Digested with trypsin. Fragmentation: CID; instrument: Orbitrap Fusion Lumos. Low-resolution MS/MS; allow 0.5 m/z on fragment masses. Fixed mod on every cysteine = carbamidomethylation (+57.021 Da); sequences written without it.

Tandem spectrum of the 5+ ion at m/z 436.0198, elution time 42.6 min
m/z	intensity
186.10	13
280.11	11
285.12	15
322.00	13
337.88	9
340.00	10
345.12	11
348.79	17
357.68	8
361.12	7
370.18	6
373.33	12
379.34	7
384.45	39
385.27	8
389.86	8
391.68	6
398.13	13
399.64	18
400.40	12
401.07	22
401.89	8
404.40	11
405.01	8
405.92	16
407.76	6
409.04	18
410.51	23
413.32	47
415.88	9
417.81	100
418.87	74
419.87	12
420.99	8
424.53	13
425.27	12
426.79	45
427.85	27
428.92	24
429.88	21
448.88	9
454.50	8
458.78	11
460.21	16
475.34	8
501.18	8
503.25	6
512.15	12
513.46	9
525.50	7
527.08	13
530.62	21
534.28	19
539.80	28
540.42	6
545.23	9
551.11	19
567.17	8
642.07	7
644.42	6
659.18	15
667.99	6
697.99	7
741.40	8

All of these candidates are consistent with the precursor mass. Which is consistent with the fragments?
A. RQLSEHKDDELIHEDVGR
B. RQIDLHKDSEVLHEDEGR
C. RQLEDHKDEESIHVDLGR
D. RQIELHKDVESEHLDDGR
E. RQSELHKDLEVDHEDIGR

RQLEDHKDEESIHVDLGR (C). Matched fragment ions of the b and y series: 6 for A, 9 for B, 20 for C, 7 for D and 8 for E.

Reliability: 99%
Explained peaks: b2 285.12, y3 345.12, y6++ 348.79, a3 370.18, b9+++ 384.45, b3 398.13, y8++ 448.88, y4 460.21, y9++ 513.46, b4 527.08, b5 642.07